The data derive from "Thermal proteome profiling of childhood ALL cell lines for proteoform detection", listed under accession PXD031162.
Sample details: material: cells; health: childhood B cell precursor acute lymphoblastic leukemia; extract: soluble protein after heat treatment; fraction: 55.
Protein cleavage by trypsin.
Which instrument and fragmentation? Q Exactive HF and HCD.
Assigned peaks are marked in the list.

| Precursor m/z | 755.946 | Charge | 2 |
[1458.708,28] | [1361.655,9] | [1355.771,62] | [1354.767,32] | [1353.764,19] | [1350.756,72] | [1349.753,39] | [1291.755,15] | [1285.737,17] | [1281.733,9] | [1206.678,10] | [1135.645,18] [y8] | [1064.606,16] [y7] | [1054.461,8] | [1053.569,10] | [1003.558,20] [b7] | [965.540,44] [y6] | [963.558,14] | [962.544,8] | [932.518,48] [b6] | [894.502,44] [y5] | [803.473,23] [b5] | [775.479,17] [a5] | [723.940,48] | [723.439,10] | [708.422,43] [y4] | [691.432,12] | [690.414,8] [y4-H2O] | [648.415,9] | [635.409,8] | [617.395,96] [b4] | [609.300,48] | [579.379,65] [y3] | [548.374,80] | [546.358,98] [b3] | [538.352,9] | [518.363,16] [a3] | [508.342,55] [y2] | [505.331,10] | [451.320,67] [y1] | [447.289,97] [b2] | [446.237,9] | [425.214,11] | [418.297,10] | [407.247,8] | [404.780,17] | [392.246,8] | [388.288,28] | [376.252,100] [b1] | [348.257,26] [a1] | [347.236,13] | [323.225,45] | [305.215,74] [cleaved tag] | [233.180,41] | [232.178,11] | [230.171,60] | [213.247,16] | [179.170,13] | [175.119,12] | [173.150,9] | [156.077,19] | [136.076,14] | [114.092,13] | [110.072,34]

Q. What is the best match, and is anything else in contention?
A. (+304.21)-AAVAWEAGK(+304.21)
ID confidence: high

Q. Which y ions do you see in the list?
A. y1, y2, y3, y4, y5, y6, y7 and y8.

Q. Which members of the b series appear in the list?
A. b1, b2, b3, b4, b5, b6 and b7.

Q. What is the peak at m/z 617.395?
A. m/z: 617.395 | Ion: b4 | Description: the first 4 residues (AAVA), charge 1+